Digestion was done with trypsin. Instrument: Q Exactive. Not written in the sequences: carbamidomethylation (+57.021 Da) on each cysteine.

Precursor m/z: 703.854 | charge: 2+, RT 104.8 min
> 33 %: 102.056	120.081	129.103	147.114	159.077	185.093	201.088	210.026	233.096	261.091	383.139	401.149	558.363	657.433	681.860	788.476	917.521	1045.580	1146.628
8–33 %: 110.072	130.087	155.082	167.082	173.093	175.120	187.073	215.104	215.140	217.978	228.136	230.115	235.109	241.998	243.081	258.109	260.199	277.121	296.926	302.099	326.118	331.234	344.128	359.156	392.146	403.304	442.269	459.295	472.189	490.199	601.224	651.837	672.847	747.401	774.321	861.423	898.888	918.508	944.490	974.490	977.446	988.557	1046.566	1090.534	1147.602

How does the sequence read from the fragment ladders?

The precursor ion (m/z 703.854, charge 2+) has a neutral mass of 1405.693 Da.

From a start of water plus a proton (19.018), the y ions read from the C-terminal end:
y1 147.114: +128.096 = K
y2 260.199: +113.085 = L/I
y3 331.234: +71.035 = A
y4 459.295: +128.061 = Q
y5 558.363: +99.068 = V
y6 657.433: +99.070 = V
y7 788.476: +131.043 = M
y8 917.521: +129.045 = E
y9 988.557: +71.036 = A
y10 1045.580: +57.023 = G
y11 1146.628: +101.048 = T
MH+ exceeds the last y ion by 260.07, corresponding to a gap that fits E + M (order open)

The b series goes from the N-terminus, and its starting value is a proton (1.007):
b2 261.091: +260.084 = a gap that fits E + M (order open)
b? 490.199: +229.108 = a gap that fits Q + T (order open)

These steps get as far as [gap 260.084]TGAEMVVQALK, leaving the gaps open. Mass does not tell L from I, so L stands for either.

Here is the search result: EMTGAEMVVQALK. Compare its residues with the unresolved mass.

260.084: EM, 260.083 by calculation
Peptide mass: 1405.695 Da (calculated).

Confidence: almost certain
Assignments: 233.096 a2, 917.521 y8, 788.476 y7, 1045.580 y10, 1146.628 y11, 558.363 y5, 657.433 y6, 129.103 y1-H2O, 147.114 y1, 261.091 b2, 159.077 internal-TG, 201.088 internal-AE, 401.149 b4-H2O, 102.056 a1, 459.295 y4, 988.557 y9, 331.234 y3, 472.189 b5-H2O, 359.156 internal-TGAE, 243.081 b2-H2O, 344.128 b3-H2O, 260.199 y2, 173.093 internal-AE-CO, 258.109 internal-GAE, 230.115 internal-TGA, 490.199 b5, 130.087 y1-NH3, 442.269 y4-NH3, 228.136 internal-VQ